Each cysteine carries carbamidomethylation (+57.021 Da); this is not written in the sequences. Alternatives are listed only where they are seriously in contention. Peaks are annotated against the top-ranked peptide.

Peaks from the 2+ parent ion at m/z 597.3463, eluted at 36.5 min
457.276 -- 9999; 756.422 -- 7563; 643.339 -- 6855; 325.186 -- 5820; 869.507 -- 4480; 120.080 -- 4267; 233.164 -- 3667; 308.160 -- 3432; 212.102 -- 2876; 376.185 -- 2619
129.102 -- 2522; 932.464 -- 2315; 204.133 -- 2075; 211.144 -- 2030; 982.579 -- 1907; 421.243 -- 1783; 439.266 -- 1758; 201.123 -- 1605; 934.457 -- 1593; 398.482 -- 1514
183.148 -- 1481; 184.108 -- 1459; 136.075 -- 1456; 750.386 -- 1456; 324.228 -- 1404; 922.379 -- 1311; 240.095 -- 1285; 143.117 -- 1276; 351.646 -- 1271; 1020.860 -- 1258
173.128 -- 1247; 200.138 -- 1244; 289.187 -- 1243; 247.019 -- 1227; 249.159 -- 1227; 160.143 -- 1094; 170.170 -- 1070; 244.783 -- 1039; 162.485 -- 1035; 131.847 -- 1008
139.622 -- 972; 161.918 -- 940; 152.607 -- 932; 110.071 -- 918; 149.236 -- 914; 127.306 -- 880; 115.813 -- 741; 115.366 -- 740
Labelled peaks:
ion	m/z
y5	457.276
y8	756.422
y7	643.339
b3	325.186
y9	869.507
b3-NH3	308.160
b2	212.102
y1-H2O	129.102
y2	204.133
int PL	211.144
b4-NH3	421.243
int PL-CO	183.148
a2	184.108
int PLL	324.228
Possible sequences:
- NPLLIGEPGVGK - 0.99
Elemental formula: C54H92N14O16 | Share of listed intensity explained: 52% | Bonds covered: 6 of 11 | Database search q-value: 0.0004 | Precursor neutral mass: 1192.678 Da | Termini: one end was not made by the enzyme

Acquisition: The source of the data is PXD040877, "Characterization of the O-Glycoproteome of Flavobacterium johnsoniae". Derived from Flavobacterium johnsoniae UW101. Sample details: strain: UW101; extract: SDS-PAGE gel bands, trypsin digest. Protease: trypsin. For these measurements the instrument was Orbitrap Fusion Lumos.